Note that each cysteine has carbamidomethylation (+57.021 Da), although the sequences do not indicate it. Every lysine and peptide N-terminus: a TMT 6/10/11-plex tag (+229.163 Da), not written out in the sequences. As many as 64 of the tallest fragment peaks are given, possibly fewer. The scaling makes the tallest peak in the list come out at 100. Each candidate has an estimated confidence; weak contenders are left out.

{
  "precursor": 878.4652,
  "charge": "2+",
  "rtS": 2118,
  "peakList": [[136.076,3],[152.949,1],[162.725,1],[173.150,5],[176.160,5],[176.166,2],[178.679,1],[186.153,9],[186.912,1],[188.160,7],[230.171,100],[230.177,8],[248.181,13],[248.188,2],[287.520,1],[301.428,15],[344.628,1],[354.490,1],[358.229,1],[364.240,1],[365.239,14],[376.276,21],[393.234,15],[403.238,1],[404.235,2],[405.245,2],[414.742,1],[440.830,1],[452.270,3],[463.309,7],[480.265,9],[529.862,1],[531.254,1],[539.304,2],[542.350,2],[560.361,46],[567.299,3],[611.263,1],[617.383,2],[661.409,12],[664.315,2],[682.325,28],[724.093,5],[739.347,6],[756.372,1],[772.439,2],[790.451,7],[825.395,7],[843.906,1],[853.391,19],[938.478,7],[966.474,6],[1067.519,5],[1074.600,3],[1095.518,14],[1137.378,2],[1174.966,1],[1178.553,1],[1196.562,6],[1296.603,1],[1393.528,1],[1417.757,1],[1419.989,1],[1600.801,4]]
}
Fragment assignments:
m/z 230.171: cleaved tag
m/z 560.361: y3
m/z 682.325: b4
m/z 376.276: y1
m/z 853.391: b6
m/z 393.234: b1
m/z 365.239: a1
m/z 1095.518: b8
m/z 661.409: y4
m/z 480.265: b2
m/z 790.451: y5
m/z 463.309: y2
m/z 825.395: a6
m/z 938.478: a7
m/z 966.474: b7
m/z 739.347: b5
m/z 1196.562: b9
m/z 1067.519: a8
m/z 567.299: b3
m/z 1074.600: y8
m/z 136.076: immonium Y
m/z 452.270: y6²⁺
m/z 539.304: a3
m/z 664.315: b4-H2O
m/z 542.350: y3-H2O
m/z 772.439: y5-H2O
m/z 1178.553: b9-H2O
Suggested sequence: YSSN(deam)GNLETPSK (confidence 0.99)
Mods: deamidation on N4
Elemental formula: C70[13C]8H124N16[15N]2O27
Calculated mass: 1754.9092 Da
Precursor error: +3.8 ppm
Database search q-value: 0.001
Species: Mus musculus
Observed mass: 1754.916 Da
Stretches of unproven order: none

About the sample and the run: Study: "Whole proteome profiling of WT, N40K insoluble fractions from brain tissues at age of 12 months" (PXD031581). Organism: Mus musculus. Sample conditions: run type: fraction series; material: hippocampus; time: 12 months of age; extract: RIPA-insoluble fraction (8 M urea, 2% SDS); tmt mix: wild type and N40K transgenic; fraction: 35. The sample was digested using trypsin. The fragmentation method was HCD, and the measurements were made on Q Exactive HF.